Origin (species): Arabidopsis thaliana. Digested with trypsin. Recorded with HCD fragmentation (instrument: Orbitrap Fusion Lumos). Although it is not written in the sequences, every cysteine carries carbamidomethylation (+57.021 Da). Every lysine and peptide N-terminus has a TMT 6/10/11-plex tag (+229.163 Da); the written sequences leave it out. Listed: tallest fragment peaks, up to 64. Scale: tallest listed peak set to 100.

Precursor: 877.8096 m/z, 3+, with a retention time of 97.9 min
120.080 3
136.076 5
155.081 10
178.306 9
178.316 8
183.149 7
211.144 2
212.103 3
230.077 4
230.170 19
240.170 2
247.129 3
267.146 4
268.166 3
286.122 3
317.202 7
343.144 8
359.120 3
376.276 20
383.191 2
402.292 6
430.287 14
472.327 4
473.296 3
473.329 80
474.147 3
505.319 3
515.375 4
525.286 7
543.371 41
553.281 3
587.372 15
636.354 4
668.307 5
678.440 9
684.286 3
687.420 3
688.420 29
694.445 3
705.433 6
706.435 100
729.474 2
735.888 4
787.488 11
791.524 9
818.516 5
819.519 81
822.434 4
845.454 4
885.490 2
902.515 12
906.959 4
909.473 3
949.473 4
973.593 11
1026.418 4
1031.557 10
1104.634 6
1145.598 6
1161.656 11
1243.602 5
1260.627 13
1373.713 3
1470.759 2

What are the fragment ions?
376.276 y1, 473.329 y2, 587.372 y3, 688.420 y4, 787.488 y5, 902.515 y6, 1031.557 y7, 1145.598 y8, 1260.627 y9, 1373.713 y10, 1470.759 y11, 735.888 y11++, 906.959 y15++, 317.202 b1, 430.287 b2, 543.371 b3, 706.435 b4, 819.519 b5, 973.593 b7, 1104.634 b8, 1161.656 b9, 885.490 y6-NH3, 1243.602 y9-NH3, 402.292 a2, 515.375 a3, 678.440 a4, 791.524 a5, 155.081 int. PG, 183.149 int. IP-CO, 211.144 int. IP, 212.103 int. NP, 230.077 int. N[+0.9840]N, 268.166 int. IPG, 286.122 int. PGM, 343.144 int. PGMG, 359.120 int. N[+0.9840]NE, 383.191 int. GPLN[+0.9840], 474.147 int. N[+0.9840]NED, 553.281 int. PGMGPL, 684.286 int. PLN[+0.9840]NED, 136.076 imm(Y), 230.170 intact tag

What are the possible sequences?
SILYIPGMGPLN[+0.9840]NEDVTNPK
Probability: 90%
Also possible: SILYIPGMGPLNN[+0.9840]EDVTNPK (5%)
Too few site-determining ions to place the modification firmly.